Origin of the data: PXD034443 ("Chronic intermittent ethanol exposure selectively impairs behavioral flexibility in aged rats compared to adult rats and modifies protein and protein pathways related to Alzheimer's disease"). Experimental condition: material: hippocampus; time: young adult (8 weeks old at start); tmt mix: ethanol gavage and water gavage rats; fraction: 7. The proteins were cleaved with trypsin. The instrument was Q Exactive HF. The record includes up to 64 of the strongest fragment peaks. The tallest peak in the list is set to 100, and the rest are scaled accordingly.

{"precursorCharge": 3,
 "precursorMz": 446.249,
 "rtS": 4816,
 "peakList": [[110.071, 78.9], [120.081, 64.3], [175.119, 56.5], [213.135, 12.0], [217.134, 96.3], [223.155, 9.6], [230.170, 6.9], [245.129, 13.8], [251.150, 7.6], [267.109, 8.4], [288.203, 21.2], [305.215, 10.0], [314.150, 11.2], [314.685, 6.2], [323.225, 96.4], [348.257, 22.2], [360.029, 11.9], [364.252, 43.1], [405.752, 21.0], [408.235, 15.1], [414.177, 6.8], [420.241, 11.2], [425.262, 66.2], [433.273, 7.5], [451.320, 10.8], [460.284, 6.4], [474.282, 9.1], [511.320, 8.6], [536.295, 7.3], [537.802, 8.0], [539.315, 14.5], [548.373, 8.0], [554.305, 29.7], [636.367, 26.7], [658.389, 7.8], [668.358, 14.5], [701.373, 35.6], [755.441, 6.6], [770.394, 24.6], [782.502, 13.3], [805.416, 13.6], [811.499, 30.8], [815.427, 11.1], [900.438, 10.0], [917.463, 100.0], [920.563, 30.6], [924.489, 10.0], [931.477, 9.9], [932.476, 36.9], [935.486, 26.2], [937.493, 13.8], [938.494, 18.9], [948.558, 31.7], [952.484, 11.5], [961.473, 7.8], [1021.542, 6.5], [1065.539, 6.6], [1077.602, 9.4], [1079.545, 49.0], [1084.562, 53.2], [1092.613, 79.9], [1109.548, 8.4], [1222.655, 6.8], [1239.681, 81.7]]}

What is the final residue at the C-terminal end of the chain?
Residue: arginine (R).

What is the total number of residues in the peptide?
Its length is 8 residues.

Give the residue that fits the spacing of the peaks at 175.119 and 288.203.
The distance between the peaks is 113.084, which fits the residue mass of leucine or isoleucine (L/I), 113.084.

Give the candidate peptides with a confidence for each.
[TMTpro]-PFSFEHIR
ID confidence: 99%
Other possibilities: nothing close

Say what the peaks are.
110.071 = immonium H | 120.081 = immonium F | 175.119 = y1 | 213.135 = y3^2 | 288.203 = y2 | 305.215 = tag ion | 408.235 = y3-NH3 | 414.177 = internal-FEH | 425.262 = y3 | 536.295 = y4-H2O | 554.305 = y4 | 636.367 = b3 | 701.373 = y5 | 770.394 = y6-H2O | 917.463 = y7-H2O

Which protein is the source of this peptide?
V-type proton ATPase 116 kDa subunit a 1 (Atp6v0a1, P25286), residues 825 to 832.

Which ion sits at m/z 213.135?
The ion y3^2 accounts for m/z 213.135: the last 3 residues (HIR), charge 2+.

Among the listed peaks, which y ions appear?
y1, y2, y3, y4 and y5.